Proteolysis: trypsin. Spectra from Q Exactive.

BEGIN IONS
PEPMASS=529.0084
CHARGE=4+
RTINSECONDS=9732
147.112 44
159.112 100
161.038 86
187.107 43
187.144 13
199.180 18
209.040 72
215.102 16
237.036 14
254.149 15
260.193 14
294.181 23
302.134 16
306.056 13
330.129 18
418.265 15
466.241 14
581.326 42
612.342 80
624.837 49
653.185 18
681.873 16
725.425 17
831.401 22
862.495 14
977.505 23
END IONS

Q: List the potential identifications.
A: SC[Methylthio]SVDDVLSALDHIGHSALK (firm)

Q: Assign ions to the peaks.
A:
  147.11 y1
  260.19 y2
  418.27 y4
  612.34 y6
  725.43 y7
  862.50 y8
  977.51 y9
  581.33 y11++
  624.84 y12++
  237.04 b2
  653.19 b6
  306.06 b3-H2O
  209.04 a2
  159.11 SV-CO internal
  187.11 SV internal
  215.10 VD internal
  302.13 SVD internal
  330.13 VDD internal

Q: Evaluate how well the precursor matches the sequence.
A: By calculation the m/z is 529.0068, which means an error of +3.1 ppm.

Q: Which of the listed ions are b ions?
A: b2 and b6.